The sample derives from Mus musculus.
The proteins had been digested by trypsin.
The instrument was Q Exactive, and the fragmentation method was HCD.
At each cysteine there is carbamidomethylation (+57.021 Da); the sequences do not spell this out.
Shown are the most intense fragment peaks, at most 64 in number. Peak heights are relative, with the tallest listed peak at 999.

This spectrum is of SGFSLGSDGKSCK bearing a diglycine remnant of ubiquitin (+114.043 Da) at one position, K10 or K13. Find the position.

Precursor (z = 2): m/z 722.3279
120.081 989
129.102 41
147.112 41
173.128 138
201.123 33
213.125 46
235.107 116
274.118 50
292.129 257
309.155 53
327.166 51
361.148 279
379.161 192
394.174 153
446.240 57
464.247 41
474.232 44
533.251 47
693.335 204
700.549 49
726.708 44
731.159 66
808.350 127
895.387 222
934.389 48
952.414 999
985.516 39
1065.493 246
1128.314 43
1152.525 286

Placement on K10 fits y1 at 147.112 and y3 at 394.174; placement on K13 does not. The modification is on K10: SGFSLGSDGK(+114.04)SCK.

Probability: 0.99
Peak identities:
* 952.414 = y8
* 120.081 = imm. F
* 1152.525 = y10
* 361.148 = b4-H2O
* 292.129 = b3
* 1065.493 = y9
* 895.387 = y7
* 693.335 = y5
* 379.161 = b4
* 394.174 = y3
* 173.128 = internal-SL-CO
* 808.350 = b9
* 235.107 = internal-FS
* 274.118 = b3-H2O
* 533.251 = y9++
* 474.232 = b5-H2O
* 129.102 = y1-H2O
* 147.112 = y1
* 201.123 = internal-SL